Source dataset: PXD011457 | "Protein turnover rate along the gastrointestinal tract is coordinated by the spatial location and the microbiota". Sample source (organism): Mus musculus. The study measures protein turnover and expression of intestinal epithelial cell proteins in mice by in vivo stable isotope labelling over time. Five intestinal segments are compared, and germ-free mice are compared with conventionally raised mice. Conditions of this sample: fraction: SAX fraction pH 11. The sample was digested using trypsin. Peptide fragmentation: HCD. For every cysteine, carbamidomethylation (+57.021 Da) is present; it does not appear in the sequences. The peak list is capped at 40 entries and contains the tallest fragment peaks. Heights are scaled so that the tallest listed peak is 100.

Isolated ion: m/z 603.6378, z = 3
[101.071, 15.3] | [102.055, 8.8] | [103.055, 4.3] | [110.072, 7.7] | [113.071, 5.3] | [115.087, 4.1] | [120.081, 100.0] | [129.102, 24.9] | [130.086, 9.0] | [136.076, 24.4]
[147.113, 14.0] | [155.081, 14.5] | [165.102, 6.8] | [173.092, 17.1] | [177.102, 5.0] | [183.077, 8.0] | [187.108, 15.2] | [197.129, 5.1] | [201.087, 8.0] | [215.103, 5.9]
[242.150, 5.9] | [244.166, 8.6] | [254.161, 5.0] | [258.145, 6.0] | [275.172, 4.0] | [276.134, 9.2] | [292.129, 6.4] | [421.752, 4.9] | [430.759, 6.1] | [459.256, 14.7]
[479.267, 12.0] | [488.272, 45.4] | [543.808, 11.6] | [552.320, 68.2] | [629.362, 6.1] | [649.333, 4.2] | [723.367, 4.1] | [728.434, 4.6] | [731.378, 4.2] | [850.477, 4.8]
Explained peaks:
y1 +K: 147.11
y7: 850.48
y9++ +PR: 552.32
y12++ +QDD: 731.38
b2 +EA: 201.09
y1-H2O: 129.10
y1-NH3: 130.09
y9-NH3++: 543.81
b2-H2O: 183.08
a1: 102.06
a2: 173.09
internal PR: 254.16
internal FQ: 276.13
imm. Q: 101.07
imm. F: 120.08
Likeliest peptide: EAFQDDPRFLTARDK
How sure: 0.90
Next best: -
Chemical formula: C79H121N23O26
Precursor error: +3.5 ppm
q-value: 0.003
Protein: Cullin-5 (Cul5, Q9D5V5)
Position in protein: 357-371
Stretches of unproven order: E1-A2, Q4-D6, P7-R8, F9-D14